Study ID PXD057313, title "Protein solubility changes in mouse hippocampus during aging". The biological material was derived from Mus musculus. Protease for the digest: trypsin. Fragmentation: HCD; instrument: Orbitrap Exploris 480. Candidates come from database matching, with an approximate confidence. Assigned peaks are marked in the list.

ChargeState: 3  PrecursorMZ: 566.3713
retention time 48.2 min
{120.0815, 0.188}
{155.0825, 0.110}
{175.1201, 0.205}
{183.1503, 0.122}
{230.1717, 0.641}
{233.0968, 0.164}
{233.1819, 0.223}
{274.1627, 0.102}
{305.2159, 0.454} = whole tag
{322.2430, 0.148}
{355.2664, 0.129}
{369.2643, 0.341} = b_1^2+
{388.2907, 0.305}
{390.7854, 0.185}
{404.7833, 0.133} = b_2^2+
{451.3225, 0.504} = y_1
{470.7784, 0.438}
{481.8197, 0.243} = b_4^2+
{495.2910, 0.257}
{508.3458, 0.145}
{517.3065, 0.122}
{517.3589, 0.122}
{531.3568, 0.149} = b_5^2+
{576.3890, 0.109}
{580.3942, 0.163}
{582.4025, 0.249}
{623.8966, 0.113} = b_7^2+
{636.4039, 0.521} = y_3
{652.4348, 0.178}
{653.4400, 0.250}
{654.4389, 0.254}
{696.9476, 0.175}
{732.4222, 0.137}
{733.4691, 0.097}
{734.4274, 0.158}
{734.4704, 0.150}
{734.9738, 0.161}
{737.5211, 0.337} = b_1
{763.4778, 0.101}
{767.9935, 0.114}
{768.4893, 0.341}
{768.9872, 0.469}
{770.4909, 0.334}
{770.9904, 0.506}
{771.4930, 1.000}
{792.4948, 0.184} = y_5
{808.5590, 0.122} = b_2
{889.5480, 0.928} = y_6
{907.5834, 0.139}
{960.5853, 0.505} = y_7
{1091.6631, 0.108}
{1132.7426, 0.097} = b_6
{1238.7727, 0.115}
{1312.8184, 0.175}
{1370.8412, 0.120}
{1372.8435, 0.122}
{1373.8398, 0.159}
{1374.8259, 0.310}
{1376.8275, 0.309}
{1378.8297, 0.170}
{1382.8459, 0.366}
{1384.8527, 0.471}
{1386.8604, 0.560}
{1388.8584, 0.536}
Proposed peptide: (tmtpro)-K(tmtpro)APGVANK(tmtpro) (confidence 99%)
PTMs: a TMTpro tag on the N-terminus, a TMTpro tag on K1 and a TMTpro tag on K8
Chemical formula: C58[13C]21H136N14[15N]6O19
Backbone bonds with an ion: 7 of 7
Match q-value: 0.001
Source protein: Coxsackievirus and adenovirus receptor homolog (Cxadr, P97792)
Neutral mass: 1696.092 Da